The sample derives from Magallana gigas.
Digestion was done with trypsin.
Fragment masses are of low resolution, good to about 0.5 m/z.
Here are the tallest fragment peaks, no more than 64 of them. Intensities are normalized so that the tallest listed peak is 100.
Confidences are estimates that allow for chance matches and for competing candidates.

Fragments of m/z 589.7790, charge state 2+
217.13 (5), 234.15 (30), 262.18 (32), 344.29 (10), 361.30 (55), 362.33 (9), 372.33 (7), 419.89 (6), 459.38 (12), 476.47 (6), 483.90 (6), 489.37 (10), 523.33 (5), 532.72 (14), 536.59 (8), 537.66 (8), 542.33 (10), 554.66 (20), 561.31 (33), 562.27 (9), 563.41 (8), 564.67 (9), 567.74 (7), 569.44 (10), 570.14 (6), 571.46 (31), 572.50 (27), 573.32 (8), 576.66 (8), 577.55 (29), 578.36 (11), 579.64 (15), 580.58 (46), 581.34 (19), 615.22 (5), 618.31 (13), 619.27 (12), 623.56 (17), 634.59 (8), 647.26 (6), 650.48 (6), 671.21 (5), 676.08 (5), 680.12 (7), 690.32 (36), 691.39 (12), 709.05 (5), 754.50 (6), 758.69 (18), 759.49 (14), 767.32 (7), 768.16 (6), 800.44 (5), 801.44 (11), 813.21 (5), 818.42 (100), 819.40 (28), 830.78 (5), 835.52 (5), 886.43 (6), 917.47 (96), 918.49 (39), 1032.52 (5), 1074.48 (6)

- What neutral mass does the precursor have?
  Evaluating 2 × (m/z − 1.00728) gives 1177.543 Da.

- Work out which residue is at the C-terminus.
  Residue: lysine (K).

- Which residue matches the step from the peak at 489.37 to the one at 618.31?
  The match is glutamate (E): gap 128.94, residue mass 129.04.

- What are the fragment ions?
  561.31,y5
690.32,y6
818.42,y7
917.47,y8
459.38,y8 2+
532.72,y9 2+
262.18,b2
361.30,b3
489.37,b4
618.31,b5
1032.52,b9
800.44,y7-H2O
801.44,y7-NH3
344.29,b3-NH3
886.43,b8-NH3
234.15,a2
580.58,p-H2O 2+
362.33,b3 isotope
562.27,y5 isotope
691.39,y6 isotope
819.40,y7 isotope
918.49,y8 isotope

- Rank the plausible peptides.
  NFVQEPMGEK, 99%

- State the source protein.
  Barrier-to-autointegration factor-like protein (CGI_10020722, K1QRB2), residues 90 to 99 (other genes whose proteins hold it: 2).

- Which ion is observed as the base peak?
  m/z 818.42 corresponds to y7, i.e. the last 7 residues (QEPMGEK), charge 1+.

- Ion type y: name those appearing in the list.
  y5, y6, y7, y8 and y9.